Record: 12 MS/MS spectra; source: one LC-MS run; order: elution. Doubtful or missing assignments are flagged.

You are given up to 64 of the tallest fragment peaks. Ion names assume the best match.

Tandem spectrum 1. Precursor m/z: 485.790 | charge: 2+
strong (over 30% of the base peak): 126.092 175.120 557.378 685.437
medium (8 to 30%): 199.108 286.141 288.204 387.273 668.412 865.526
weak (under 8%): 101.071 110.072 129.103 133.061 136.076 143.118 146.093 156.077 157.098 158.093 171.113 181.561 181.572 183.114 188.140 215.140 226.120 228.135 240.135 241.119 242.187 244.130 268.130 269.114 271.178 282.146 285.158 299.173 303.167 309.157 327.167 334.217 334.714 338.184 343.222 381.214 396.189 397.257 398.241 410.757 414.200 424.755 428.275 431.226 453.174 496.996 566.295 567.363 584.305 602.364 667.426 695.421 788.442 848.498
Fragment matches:
y1	175.120
y2	288.204
y3	387.273
y4	557.378
y5	685.437
y5++	343.222
y6++	428.275
b2	286.141
b3	414.200
b4	584.305
y1-NH3	158.093
y2-NH3	271.178
y5-NH3	668.412
b2-H2O	268.130
b2-NH3	269.114
b3-H2O	396.189
b4-H2O	566.295
internal K[Acetyl]Q	299.173
internal QK[Acetyl]V	398.241
Q immonium	101.071
K(ac)-NH3 immonium	126.092
K(ac) immonium	143.118
Likeliest peptide: DK[Acetyl]QK[Acetyl]VLR
Match probability: 90%
Lower-ranked matches: -
Modifications: acetylation on K2 and acetylation on K4 | Molecular formula: C42H75N13O13 | Bond coverage: 6 of 6 | Taxon: Saccharomyces cerevisiae

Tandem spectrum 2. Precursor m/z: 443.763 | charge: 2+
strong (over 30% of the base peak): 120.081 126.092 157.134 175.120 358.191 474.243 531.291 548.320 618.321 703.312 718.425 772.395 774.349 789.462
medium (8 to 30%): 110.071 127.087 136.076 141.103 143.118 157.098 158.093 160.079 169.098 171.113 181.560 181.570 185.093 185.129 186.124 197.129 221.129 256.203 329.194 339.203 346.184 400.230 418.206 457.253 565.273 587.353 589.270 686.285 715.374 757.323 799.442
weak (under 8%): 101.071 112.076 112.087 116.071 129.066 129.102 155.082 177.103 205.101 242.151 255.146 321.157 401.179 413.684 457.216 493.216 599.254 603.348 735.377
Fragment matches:
y1	175.120
y4	548.320
y5	718.425
y6	789.462
b2	169.098
b3	339.203
y1-NH3	158.093
y2-NH3	321.157
y4-NH3	531.291
a2	141.103
R-NH3 immonium	112.087
K(ac)-NH3 immonium	126.092
Y immonium	136.076
K(ac) immonium	143.118
Likeliest peptide: PAK[Acetyl]PLYR
Match probability: 95%
Lower-ranked matches: -
Modifications: acetylation on K3 | Molecular formula: C42H67N11O10 | Bond coverage: 4 of 6 | Taxon: Saccharomyces cerevisiae

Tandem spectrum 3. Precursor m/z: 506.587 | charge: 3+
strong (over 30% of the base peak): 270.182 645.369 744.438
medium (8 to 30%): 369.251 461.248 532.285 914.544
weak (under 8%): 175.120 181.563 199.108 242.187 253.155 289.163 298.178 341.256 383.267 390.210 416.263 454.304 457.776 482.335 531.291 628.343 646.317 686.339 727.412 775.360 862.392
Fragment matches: none
Likeliest peptide: none found

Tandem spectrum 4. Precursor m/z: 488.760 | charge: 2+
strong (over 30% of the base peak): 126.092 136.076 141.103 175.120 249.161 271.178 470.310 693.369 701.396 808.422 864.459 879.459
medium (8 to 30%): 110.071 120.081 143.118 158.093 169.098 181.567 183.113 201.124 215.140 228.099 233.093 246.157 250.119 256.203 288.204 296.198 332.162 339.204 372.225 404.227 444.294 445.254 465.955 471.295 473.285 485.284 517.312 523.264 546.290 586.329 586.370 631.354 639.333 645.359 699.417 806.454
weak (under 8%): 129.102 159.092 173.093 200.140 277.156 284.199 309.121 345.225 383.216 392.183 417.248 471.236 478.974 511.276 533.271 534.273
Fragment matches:
y1	175.120
y2	288.204
y3	417.248
y4	546.290
y5	645.359
y6	808.422
y7	879.459
b2	169.098
b3	332.162
y1-NH3	158.093
y2-NH3	271.178
a2	141.103
internal YVE	392.183
Y immonium	136.076
Likeliest peptide: PAYVEEIR
Match probability: 99%
Lower-ranked matches: -
Modifications: none | Molecular formula: C44H69N11O14 | Bond coverage: 7 of 7 | Taxon: Saccharomyces cerevisiae

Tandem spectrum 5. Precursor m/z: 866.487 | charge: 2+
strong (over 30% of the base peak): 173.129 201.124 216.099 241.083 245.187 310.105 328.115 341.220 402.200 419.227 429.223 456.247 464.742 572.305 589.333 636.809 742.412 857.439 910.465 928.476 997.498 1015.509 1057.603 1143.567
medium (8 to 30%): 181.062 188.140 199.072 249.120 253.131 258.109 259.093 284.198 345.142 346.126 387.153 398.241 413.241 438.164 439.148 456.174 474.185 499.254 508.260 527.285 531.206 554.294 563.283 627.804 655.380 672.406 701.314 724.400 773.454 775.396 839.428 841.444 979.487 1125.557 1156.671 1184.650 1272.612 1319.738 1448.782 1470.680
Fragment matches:
y6	672.406
y7	773.454
y9	1057.603
y10	1156.671
y11	1319.738
y12	1448.782
b2	284.198
b3	413.241
y6-NH3	655.380
Likeliest peptide: IK[Acetyl]EYVNK[Acetyl]TPVLTSR
Match probability: 40%
Lower-ranked matches: another sequence or form (60%)

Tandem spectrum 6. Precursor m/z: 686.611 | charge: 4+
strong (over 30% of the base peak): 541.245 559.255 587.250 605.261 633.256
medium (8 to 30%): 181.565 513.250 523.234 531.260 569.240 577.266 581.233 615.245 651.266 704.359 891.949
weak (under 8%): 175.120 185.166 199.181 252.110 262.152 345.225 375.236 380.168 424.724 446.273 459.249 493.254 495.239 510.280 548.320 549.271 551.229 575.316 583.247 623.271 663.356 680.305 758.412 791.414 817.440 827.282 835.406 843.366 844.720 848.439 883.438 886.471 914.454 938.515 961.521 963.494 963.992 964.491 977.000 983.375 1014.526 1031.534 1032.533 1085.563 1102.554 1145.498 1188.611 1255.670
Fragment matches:
y1	175.120
y2	262.152
y3	375.236
y4	446.273
y5	575.316
y6	704.359
y7	817.440
y9	1031.534
y14++	835.406
y15++	891.949
y17++	977.000
b2	252.110
b3	380.168
b4	493.254
b5	663.356
b6	791.414
b7	848.439
b7++	424.724
b8	961.521
b15++	914.454
b16++	963.992
y15-NH3++	883.438
b16++ isotope	964.491
y9 isotope	1032.533
Likeliest peptide: NHQIK[Acetyl]QGLISEDHK[Acetyl]DVIEEALSR
Match probability: 90%
Lower-ranked matches: -
Modifications: acetylation on K5 and acetylation on K14 | Molecular formula: C117H191N35O41 | Bond coverage: 17 of 22 | Taxon: Saccharomyces cerevisiae

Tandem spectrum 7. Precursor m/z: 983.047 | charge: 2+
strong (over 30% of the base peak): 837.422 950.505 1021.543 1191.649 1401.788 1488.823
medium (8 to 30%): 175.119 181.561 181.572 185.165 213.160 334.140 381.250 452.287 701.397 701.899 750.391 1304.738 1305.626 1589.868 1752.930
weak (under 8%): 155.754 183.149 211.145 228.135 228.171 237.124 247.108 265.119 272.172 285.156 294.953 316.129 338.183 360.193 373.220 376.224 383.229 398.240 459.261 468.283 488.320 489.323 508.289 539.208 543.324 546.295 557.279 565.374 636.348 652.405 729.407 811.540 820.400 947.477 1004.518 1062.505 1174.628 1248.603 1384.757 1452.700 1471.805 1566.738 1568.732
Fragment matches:
y1	175.119
y2	338.183
y3	508.289
y4	636.348
y5	750.391
y6	837.422
y7	950.505
y8	1021.543
y9	1191.649
y10	1304.738
y11	1401.788
y11++	701.397
y12	1488.823
y13	1589.868
y14	1752.930
b2	213.160
b3	376.224
b13++	729.407
y6-NH3	820.400
y8-NH3	1004.518
y9-NH3	1174.628
y11-NH3	1384.757
y12-NH3	1471.805
b4-H2O	459.261
b5-H2O	546.295
a2	185.165
internal PI-CO	183.149
internal PI	211.145
internal YT-CO	237.124
internal YT-H2O	247.108
internal YT	265.119
internal PIK[Acetyl]	381.250
internal PIK[Acetyl]A	452.287
internal SPIK[Acetyl]	468.283
internal PIK[Acetyl]AL	565.374
internal PIK[Acetyl]ALS	652.405
y11++ isotope	701.899
Likeliest peptide: VIYTSPIK[Acetyl]ALSNQK[Acetyl]YR
Match probability: 90%
Lower-ranked matches: -
Modifications: acetylation on K8 and acetylation on K14 | Molecular formula: C90H145N23O26 | Bond coverage: 14 of 15 | Taxon: Saccharomyces cerevisiae

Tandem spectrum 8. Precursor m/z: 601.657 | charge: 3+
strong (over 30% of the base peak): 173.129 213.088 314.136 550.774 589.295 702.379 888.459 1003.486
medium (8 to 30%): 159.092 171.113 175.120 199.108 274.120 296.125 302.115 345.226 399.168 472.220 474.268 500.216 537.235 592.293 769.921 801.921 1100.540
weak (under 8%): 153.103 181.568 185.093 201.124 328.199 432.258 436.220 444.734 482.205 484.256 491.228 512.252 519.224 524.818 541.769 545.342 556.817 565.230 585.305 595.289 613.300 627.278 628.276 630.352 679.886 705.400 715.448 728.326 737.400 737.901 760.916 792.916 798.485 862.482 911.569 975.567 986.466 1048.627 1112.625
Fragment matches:
y1	175.120
y2	345.226
y3	432.258
y4	545.342
y5	715.448
y6	862.482
y7	975.567
y8	1112.625
y8++	556.817
y9++	630.352
y10++	679.886
y11++	737.400
y12++	801.921
b2	201.124
y2-NH3	328.199
y6-CH4SO	798.485
y7-CH4SO	911.569
y8-CH4SO	1048.627
y8-CH4SO++	524.818
y11-CH4SO++	705.400
y12-CH4SO++	769.921
y12-H2O++	792.916
a2	173.129
y11++ isotope	737.901
Likeliest peptide: SIEDVFHLM[Oxidation]K[Acetyl]ISK[Acetyl]R
Match probability: 90%
Lower-ranked matches: -
Modifications: oxidation on M9, acetylation on K10 and acetylation on K13 | Molecular formula: C80H131N21O24S | Bond coverage: 12 of 13 | Taxon: Saccharomyces cerevisiae

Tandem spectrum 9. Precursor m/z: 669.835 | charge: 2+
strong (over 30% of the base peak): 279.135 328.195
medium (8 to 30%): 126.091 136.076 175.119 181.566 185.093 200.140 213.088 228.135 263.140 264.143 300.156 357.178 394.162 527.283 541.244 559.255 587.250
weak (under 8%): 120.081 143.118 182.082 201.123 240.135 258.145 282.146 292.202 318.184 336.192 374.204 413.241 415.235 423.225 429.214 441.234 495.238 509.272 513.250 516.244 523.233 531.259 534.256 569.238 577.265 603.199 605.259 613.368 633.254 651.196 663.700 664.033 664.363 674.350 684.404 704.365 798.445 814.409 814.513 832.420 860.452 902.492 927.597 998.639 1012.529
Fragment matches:
y1	182.082
y2	279.135
y3	394.162
b2	228.135
b3	357.178
b4	527.283
b5	674.350
b7	832.420
b4-H2O	509.272
b7-H2O	814.409
a2	200.140
internal LEK[Acetyl]	413.241
F immonium	120.081
K(ac)-NH3 immonium	126.091
Y immonium	136.076
K(ac) immonium	143.118
Likeliest peptide: NLEK[Acetyl]FGTIDPY
Match probability: 99%
Lower-ranked matches: -
Modifications: acetylation on K4 | Molecular formula: C62H91N13O20 | Bond coverage: 8 of 10 | Taxon: Saccharomyces cerevisiae

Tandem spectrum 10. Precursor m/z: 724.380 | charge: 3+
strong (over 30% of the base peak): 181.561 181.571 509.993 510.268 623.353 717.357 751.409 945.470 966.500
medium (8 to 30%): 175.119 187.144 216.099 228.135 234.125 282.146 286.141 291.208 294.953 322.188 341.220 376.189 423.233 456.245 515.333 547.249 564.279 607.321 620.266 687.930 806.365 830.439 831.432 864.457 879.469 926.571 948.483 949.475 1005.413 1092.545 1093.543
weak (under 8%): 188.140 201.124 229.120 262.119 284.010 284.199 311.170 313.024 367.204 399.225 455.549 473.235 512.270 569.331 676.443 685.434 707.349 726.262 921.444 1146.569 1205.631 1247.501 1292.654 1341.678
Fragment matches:
y1	175.119
y2	322.188
y3	423.233
y4	510.268
y5	623.353
y6	751.409
y7	879.469
y8	966.500
y11	1341.678
b2	262.119
b4	547.249
b5	717.357
b6	830.439
b7	945.470
b7++	473.235
b8	1092.545
b9	1205.631
b10	1292.654
b13++	831.432
y6-H2O++	367.204
y8-H2O	948.483
y8-NH3	949.475
a2	234.125
internal IS	201.124
internal SQ	216.099
internal ID	229.120
internal K[Acetyl]I	284.199
internal DK[Acetyl]	286.141
internal K[Acetyl]K[Acetyl]	341.220
internal IDF	376.189
internal K[Acetyl]ID	399.225
internal DK[Acetyl]K[Acetyl]	456.245
internal DK[Acetyl]K[Acetyl]I	569.331
Likeliest peptide: NFDK[Acetyl]K[Acetyl]IDFISQQLSTFR
Match probability: 80%
Lower-ranked matches: another sequence or form (20%)

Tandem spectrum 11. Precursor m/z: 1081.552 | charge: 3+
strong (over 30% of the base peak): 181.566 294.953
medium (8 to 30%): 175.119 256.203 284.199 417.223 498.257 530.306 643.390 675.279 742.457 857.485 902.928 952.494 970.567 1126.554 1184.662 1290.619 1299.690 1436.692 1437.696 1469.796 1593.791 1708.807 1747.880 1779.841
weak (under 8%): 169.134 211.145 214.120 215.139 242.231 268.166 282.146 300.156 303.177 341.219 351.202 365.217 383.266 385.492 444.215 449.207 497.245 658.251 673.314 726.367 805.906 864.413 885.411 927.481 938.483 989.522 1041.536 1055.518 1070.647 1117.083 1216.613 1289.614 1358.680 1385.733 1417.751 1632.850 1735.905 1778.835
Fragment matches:
y1	175.119
y2	303.177
y3	417.223
y4	530.306
y5	643.390
y6	742.457
y7	857.485
y8	970.567
y10	1184.662
y11	1299.690
y12	1469.796
y13	1632.850
y14	1747.880
b3	300.156
b6	675.279
b8	885.411
b3-H2O	282.146
b6-NH3	658.251
internal ILN	341.219
internal PTK[Acetyl]E	498.257
internal PTK[Acetyl]EID	726.367
Likeliest peptide: AIDNNM[Oxidation]PLPTK[Acetyl]EIDYK[Acetyl]DDVLDVILNQR
Match probability: 90%
Lower-ranked matches: -
Modifications: oxidation on M6, acetylation on K11 and acetylation on K16 | Molecular formula: C141H228N36O49S | Bond coverage: 16 of 26 | Taxon: Saccharomyces cerevisiae

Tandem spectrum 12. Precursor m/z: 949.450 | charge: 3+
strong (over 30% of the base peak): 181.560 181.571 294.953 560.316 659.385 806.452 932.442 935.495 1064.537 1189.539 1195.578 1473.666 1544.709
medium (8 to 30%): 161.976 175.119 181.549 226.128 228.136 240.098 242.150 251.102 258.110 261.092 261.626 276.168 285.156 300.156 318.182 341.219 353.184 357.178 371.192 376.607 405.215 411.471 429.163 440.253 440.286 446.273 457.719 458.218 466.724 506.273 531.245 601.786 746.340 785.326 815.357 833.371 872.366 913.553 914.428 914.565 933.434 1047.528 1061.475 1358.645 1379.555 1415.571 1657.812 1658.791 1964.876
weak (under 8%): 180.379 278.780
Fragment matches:
y1	175.119
y2	276.168
y3	446.273
y4	560.316
y5	659.385
y6	806.452
y7	935.495
y8	1064.537
y9	1195.578
y10	1358.645
y11	1473.666
y12	1544.709
y13	1657.812
b2	318.182
b3	405.215
b6	746.340
b7	833.371
b8	932.442
b8++	466.724
b9	1061.475
b9++	531.245
b10	1189.539
b7-H2O	815.357
b8-H2O	914.428
b8-H2O++	457.719
internal EQ-H2O	240.098
internal QL	242.150
internal EQ	258.110
internal ME	261.092
internal NK[Acetyl]	285.156
internal LAD	300.156
internal EQL-H2O	353.184
internal VEQ	357.178
internal EQL	371.192
internal SPDE	429.163
b8-H2O++ isotope	458.218
Likeliest peptide: FK[Acetyl]SPDESVEQLADYMEEFVNK[Acetyl]TR
Match probability: 85%
Lower-ranked matches: another sequence or form (15%)
Modifications: acetylation on K2 and acetylation on K21 | Molecular formula: C125H188N30O44S | Bond coverage: 19 of 22 | Taxon: Saccharomyces cerevisiae

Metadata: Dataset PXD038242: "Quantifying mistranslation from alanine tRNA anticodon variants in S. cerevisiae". Origin (species): Saccharomyces cerevisiae. The study measures how much alanine is wrongly incorporated into yeast proteins when cells express one of 57 alanine tRNAs with altered anticodons. Each strain carries a single-copy plasmid with one tRNA variant under doxycycline induction, and the proteome is analysed by LC-MS/MS to detect substitutions of the codon-specified amino acid by alanine. Sample conditions: material: cells; medium: medium lacking leucine and uracil. The digesting enzyme was trypsin. Tandem mass spectra were obtained on Orbitrap Eclipse by means of HCD fragmentation.